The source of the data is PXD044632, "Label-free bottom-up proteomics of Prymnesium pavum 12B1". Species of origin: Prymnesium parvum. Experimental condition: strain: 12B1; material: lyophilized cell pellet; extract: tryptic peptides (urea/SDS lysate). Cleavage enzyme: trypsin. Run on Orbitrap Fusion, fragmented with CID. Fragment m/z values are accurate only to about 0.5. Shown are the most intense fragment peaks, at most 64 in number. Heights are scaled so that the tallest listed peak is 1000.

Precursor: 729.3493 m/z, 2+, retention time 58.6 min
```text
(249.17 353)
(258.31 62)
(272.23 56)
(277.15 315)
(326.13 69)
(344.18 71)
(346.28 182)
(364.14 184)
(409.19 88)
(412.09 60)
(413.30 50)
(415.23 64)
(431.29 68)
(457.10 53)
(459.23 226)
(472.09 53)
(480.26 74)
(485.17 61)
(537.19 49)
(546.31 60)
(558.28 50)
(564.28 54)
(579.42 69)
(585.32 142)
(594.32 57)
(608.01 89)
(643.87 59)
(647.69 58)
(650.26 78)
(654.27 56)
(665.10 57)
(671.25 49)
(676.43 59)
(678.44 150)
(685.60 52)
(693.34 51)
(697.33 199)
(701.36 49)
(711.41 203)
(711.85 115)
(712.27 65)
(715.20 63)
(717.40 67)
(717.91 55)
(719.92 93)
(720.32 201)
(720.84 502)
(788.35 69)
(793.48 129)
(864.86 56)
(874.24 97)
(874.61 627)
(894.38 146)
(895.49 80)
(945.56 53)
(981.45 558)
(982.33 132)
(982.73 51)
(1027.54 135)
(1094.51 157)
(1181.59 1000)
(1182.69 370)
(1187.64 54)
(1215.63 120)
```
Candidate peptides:
- YISISTDSESVEK, 99%
Elemental formula: C62H100N14O26
Share of listed intensity explained: 52%
Protein: G-protein coupled receptors family 3 profile domain-containing protein (AB1Y20_013424, A0AB34IIP4)
Organism: Prymnesium parvum
Order taken from the database: Y1-I2, S8-K13
Peak identities:
- y(11), 1181.59
- y(9), 981.45
- p-H2O 2+, 720.84
- y(11) 13C, 1182.69
- a(2), 249.17
- b(2), 277.15
- b(4)-H2O, 459.23
- b(3), 364.14
- b(3)-H2O, 346.28
- y(10), 1094.51
- y(6), 678.44
- y(8), 894.38
- y(9) 13C, 982.33
- y(7), 793.48
- y(8) 13C, 895.49
- b(5)-H2O, 546.31
- b(5), 564.28